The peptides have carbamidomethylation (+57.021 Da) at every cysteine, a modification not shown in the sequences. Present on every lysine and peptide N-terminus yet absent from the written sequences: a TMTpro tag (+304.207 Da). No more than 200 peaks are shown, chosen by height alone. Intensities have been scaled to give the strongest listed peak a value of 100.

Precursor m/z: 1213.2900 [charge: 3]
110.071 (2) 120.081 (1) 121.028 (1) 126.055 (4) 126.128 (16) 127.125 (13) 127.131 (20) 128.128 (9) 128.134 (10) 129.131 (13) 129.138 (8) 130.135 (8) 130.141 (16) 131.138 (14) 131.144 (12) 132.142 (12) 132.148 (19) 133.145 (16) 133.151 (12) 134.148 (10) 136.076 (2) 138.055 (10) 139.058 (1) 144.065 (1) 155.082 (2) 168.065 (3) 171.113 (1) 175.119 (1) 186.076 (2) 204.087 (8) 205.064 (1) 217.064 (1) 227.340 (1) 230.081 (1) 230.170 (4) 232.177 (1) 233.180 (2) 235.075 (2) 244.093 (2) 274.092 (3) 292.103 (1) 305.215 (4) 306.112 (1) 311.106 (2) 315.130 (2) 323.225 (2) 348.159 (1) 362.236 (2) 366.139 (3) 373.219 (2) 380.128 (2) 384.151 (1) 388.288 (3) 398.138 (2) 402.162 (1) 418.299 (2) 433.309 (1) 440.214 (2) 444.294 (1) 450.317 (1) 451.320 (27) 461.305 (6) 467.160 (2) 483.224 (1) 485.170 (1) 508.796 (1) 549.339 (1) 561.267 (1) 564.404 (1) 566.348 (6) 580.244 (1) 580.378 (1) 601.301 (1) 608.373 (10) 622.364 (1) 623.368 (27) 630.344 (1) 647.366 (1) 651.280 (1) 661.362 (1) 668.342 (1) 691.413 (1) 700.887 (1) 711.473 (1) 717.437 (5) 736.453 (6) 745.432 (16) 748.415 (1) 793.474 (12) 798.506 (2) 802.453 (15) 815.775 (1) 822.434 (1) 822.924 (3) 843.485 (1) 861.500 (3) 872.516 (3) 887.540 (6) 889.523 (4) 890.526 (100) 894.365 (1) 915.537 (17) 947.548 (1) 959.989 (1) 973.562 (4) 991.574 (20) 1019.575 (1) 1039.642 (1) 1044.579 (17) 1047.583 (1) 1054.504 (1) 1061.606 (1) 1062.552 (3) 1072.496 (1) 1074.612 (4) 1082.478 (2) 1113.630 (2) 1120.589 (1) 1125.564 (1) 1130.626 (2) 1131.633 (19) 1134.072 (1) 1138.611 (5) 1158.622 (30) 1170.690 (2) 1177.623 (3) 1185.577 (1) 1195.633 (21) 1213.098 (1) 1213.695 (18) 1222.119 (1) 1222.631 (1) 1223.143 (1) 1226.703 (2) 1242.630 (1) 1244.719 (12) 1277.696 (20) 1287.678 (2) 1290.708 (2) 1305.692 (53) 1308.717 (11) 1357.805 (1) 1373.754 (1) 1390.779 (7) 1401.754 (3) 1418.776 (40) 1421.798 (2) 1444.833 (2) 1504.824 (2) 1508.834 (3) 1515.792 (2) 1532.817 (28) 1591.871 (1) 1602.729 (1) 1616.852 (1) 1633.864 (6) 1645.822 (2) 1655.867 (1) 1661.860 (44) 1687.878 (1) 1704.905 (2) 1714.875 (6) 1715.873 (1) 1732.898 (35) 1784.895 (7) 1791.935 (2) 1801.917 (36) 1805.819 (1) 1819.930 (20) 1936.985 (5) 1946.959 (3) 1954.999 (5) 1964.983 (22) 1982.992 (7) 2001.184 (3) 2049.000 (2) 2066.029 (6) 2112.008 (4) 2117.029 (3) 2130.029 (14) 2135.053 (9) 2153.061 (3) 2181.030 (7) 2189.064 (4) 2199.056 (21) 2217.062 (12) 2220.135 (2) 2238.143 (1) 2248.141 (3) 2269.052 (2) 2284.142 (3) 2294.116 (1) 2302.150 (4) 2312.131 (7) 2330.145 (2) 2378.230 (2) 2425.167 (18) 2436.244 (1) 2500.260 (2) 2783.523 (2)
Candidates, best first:
  GVFHGIENFINEASYM[+15.9949]SILGM[+15.9949]TPGLGDK - 0.99
Modifications: oxidation on M16 and oxidation on M21
Elemental formula: C150[13C]14H255N35[15N]4O49S2
Calculated mass: 3636.8453 Da
Precursor error: +0.8 ppm
Backbone bonds with an ion: 27 of 27
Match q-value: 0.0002
Protein: Glutamate dehydrogenase 1, mitochondrial (Glud1, P10860)
Measured neutral mass: 3636.848 Da
Fragment ions:
110.071: H immonium
120.081: F immonium
126.128: reporter ion
127.125: reporter ion
127.131: reporter ion
128.128: reporter ion
128.134: reporter ion
129.131: reporter ion
129.138: reporter ion
130.135: reporter ion
130.141: reporter ion
131.138: reporter ion
131.144: reporter ion
132.142: reporter ion
132.148: reporter ion
133.145: reporter ion
133.151: reporter ion
134.148: reporter ion
136.076: Y immonium
155.082: int PG
171.113: int GI
205.064: int GM[+15.9949]
217.064: int M[+15.9949]S-H2O
235.075: int M[+15.9949]S
244.093: int EN
305.215: tag ion
306.112: int GM[+15.9949]T
311.106: int YM[+15.9949]
315.130: int NEA
348.159: int M[+15.9949]SI
362.236: b1
373.219: b4^2+
380.128: int SYM[+15.9949]-H2O
398.138: int SYM[+15.9949]
402.162: int NEAS
433.309: a2
440.214: int PGLGD
451.320: y1
461.305: b2
485.170: int SYM[+15.9949]S
566.348: y2
580.378: a3
608.373: b3
623.368: y3
700.887: b10-H2O^2+
717.437: a4
736.453: y4
745.432: b4
793.474: y5
802.453: b5
822.434: b12-H2O^2+
822.924: b12-NH3^2+
872.516: y6-H2O
887.540: a6
890.526: y6
915.537: b6
973.562: y7-H2O
991.574: y7
1044.579: b7
1074.612: y8-CH4SO
1120.589: y8-H2O
1130.626: a8
1131.633: y9-CH4SO
1138.611: y8
1158.622: b8
1177.623: y9-H2O
1195.633: y9
1222.119: b19^2+
1222.631: b19^2+ M+1
1223.143: b19^2+ M+2
1244.719: y10-CH4SO
1277.696: a9
1287.678: b9-H2O
1290.708: y10-H2O
1305.692: b9
1308.717: y10
1357.805: y11-CH4SO
1390.779: a10
1401.754: b10-NH3
1418.776: b10
1421.798: y11
1444.833: y12-CH4SO
1504.824: a11
1508.834: y12
1515.792: b11-NH3
1532.817: b11
1591.871: y13-CH4SO
1633.864: a12
1655.867: y13
1661.860: b12
1704.905: a13
1714.875: b13-H2O
1715.873: b13-H2O M+1
1732.898: b13
1791.935: a14
1801.917: b14-H2O
1819.930: b14
1954.999: a15
1964.983: b15-H2O
1982.992: b15
2066.029: b16-CH4SO
2112.008: b16-H2O
2130.029: b16
2153.061: b17-CH4SO
2189.064: a17
2199.056: b17-H2O
2217.062: b17
2302.150: a18
2312.131: b18-H2O
2330.145: b18
2436.244: b20-CH4SO
2500.260: b20

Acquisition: The sample under study is from Rattus norvegicus. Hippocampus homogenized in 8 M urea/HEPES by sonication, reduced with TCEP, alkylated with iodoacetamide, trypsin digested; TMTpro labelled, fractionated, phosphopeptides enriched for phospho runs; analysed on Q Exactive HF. Conditions of this sample: material: hippocampus; time: young adult (8 weeks old at start); tmt mix: ethanol gavage and water gavage rats; fraction: 12. The sample was digested using trypsin. Data were collected on Q Exactive HF.